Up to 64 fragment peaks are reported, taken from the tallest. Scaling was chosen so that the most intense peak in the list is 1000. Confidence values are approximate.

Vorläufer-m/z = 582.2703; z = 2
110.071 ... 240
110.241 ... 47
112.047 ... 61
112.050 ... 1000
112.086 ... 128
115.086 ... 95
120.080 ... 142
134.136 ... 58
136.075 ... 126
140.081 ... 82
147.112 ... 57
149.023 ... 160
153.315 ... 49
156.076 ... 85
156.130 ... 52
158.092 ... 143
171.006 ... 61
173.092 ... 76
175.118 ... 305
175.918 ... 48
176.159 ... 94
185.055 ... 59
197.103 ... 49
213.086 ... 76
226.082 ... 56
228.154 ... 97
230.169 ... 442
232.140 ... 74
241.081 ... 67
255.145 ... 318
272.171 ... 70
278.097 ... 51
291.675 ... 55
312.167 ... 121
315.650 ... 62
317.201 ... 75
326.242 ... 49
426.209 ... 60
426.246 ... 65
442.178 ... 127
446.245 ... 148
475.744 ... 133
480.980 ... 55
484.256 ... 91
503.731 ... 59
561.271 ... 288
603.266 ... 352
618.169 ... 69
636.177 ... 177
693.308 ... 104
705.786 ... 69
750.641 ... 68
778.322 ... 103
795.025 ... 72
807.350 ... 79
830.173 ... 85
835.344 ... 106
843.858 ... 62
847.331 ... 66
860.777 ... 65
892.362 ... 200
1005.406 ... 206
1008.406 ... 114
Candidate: (+229.16)-SEDC(+57.02)GGGPR
P(correct): 0.99
Chemical formula: C42[13C]4H75N14[15N]O18S
Theoretical neutral mass: 1162.5240 Da
Bonds covered: 7 of 8
Protein's organism: Homo sapiens
Peaks accounted for: immonium R-NH3 (112.086); y1-NH3 (158.092); y1 (175.118); cleaved tag (230.169); y2-NH3 (255.145); y2 (272.171); y3-NH3 (312.167); b1 (317.201); y5-NH3 (426.209); b2 (446.245); b3 (561.271); y6 (603.266); b5 (778.322); a6 (807.350); b6 (835.344); y8 (847.331); b7 (892.362)

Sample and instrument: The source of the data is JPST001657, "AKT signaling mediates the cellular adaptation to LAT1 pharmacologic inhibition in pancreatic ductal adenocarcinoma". The biological material was derived from Homo sapiens. The study asks how pancreatic cancer cells adapt to pharmacologic inhibition of the amino acid transporter LAT1. MIA PaCa-2 cells were treated with the LAT1 inhibitor JPH203, and a second experiment combined it with the AKT inhibitor MK-2206. Each experiment is one TMT-multiplexed set: the phosphoproteomics set was enriched by IMAC and run as several fractions, and the combination set was run as two runs. Enzymatic digestion was performed using trypsin. The spectra were recorded on Q Exactive.